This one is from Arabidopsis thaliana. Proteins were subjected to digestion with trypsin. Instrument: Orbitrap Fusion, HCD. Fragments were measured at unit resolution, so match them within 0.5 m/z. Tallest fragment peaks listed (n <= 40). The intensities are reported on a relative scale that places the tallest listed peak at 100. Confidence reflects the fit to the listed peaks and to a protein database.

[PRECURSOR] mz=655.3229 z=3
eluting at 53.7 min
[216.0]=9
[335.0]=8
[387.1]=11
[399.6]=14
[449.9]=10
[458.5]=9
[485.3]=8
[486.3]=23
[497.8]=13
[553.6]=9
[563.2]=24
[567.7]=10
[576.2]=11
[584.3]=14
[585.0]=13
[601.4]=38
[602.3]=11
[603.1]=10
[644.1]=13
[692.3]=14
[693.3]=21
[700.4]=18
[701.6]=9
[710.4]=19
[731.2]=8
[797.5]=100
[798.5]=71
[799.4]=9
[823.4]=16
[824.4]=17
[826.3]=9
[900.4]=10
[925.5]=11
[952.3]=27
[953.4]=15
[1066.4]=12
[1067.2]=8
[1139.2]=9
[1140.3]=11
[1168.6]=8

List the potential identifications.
{"YRENEMENTPVDVVLR": "99%"}

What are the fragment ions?
y4 at 486.3, y5 at 601.4, y6 at 700.4, y7 at 797.5, y8^2+ at 449.9, b4 at 563.2, b7 at 952.3, b8 at 1066.4, y9-H2O^2+ at 497.8, b9^2+ or y5-NH3 at 584.3, b5 or y12-H2O^2+ at 692.3, y5 13C at 602.3, b7 13C at 953.4

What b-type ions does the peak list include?
b4, b7 and b8.

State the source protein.
Myosin-binding protein 2 (MYOB2, Q9CAC4), residues 563 to 578 (other genes whose proteins hold it: 3).

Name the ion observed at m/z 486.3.
Ion: y4. m/z: 486.3. Corresponds to the last 4 residues (VVLR), charge 1+.

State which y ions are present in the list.
y4, y5, y6, y7 and y8.